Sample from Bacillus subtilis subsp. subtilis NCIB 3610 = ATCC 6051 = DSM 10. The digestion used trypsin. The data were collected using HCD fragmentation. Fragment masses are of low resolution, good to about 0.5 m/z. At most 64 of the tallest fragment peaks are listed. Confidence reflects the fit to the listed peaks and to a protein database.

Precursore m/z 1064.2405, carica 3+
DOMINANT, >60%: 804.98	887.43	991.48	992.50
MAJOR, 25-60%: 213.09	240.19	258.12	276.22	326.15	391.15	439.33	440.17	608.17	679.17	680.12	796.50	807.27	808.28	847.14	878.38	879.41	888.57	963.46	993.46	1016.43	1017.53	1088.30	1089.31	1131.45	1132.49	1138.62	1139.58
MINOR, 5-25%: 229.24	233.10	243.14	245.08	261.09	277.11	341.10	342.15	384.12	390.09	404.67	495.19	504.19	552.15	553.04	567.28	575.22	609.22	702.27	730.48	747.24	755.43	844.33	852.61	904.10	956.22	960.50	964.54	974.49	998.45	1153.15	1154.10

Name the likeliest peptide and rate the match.
(pyro)-QRLNIAQAIFEKPDILLLDEPTNAIDEK
P(correct): 0.99
Lower-ranked matches: none close

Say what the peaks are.
a2 240.19
y2 276.22
y3 391.15
b7++ 404.67
b4 495.19
y4 504.19
y5 575.22
b5 608.17
b7 807.27
b8 878.38
y8 887.43
y8 iso1 888.57
b9-NH3 or b17++ 974.49
b9 991.48
b9 iso1 992.50
y9-H2O 998.45
y9 1016.43
b19++ 1088.30
y10 1131.45
y10 iso1 1132.49
b10 1138.62

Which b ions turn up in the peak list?
b4, b5, b7, b8, b9, b10 and b19.

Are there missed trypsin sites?
1: after R2.